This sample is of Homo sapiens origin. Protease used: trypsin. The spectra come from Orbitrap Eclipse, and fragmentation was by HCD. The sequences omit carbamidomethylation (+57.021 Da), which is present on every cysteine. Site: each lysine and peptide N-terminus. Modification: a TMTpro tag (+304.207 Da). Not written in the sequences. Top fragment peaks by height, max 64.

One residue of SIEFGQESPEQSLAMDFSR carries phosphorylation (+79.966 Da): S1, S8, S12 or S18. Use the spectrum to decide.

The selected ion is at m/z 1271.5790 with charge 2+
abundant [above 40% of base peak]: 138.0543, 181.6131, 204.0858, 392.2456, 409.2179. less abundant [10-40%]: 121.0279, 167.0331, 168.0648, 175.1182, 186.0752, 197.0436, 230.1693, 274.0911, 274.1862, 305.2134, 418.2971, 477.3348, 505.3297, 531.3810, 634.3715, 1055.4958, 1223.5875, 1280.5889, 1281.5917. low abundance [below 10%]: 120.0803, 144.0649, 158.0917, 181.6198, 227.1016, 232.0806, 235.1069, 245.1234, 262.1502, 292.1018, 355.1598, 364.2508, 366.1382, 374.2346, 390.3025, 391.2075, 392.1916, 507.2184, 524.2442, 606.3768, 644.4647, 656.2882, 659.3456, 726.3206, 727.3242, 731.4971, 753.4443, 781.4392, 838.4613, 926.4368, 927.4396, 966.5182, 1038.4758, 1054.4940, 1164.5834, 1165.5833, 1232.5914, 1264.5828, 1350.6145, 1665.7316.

It is S8, and not S12, that fits y8 at 926.4368, y9 at 1054.4940 and y11 at 1280.5889. Ion evidence (b1 at 392.2456, b2 at 505.3297 and b3 at 634.3715) fits S8, not S1. Compatible with y3 at 409.2179, y8 at 926.4368 and y11 at 1280.5889: S8. Not compatible: S18. The answer is S8, corresponding to SIEFGQES[+79.9663]PEQSLAMDFSR.

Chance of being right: 99%
Peak identities: y3 409.22, b1 392.25, b3 634.37, y1 175.12, whole tag 305.21, y11 1280.59, b2 505.33, a2 477.33, y2-NH3 245.12, internal PEQ 355.16, b5 838.46, y8 13C 927.44, b4 781.44, a3 606.38, y8 926.44, b6 966.52, a1 364.25, y2 262.15, y9 1054.49, y4 524.24, y6 726.32, a4 753.44, b8-H3PO4 13C 1165.58, Imm-F 120.08, y1-NH3 158.09, y3-NH3 392.19, y3-H2O 391.21, b8-H3PO4 1164.58, y4-NH3 507.22